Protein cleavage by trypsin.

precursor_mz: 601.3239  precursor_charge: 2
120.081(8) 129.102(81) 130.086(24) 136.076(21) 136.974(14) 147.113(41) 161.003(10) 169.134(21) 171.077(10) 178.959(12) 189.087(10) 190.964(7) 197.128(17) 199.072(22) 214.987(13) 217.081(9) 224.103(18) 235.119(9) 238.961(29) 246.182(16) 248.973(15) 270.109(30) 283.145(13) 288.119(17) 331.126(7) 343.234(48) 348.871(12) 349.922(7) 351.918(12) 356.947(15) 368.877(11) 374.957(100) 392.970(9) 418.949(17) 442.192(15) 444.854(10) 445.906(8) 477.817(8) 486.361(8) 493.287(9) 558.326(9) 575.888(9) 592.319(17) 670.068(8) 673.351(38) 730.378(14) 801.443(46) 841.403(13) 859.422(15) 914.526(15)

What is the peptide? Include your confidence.
ESALKDSQPVK
Estimated probability: 99%

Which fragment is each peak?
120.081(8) [?] 129.102(81) [y1-H2O] 130.086(24) [y1-NH3] 136.076(21) [?] 136.974(14) [?] 147.113(41) [y1] 161.003(10) [?] 169.134(21) [PV-CO internal] 171.077(10) [?] 178.959(12) [?] 189.087(10) [a2] 190.964(7) [?] 197.128(17) [PV internal] 199.072(22) [b2-H2O] 214.987(13) [?] 217.081(9) [b2] 224.103(18) [?] 235.119(9) [?] 238.961(29) [?] 246.182(16) [y2] 248.973(15) [?] 270.109(30) [b3-H2O] 283.145(13) [?] 288.119(17) [b3] 331.126(7) [DSQ internal] 343.234(48) [y3] 348.871(12) [?] 349.922(7) [?] 351.918(12) [?] 356.947(15) [?] 368.877(11) [?] 374.957(100) [?] 392.970(9) [?] 418.949(17) [?] 442.192(15) [?] 444.854(10) [?] 445.906(8) [?] 477.817(8) [?] 486.361(8) [?] 493.287(9) [y9++] 558.326(9) [y5] 575.888(9) [?] 592.319(17) [precursor-H2O++] 670.068(8) [?] 673.351(38) [y6] 730.378(14) [?] 801.443(46) [y7] 841.403(13) [b8-H2O] 859.422(15) [b8] 914.526(15) [y8]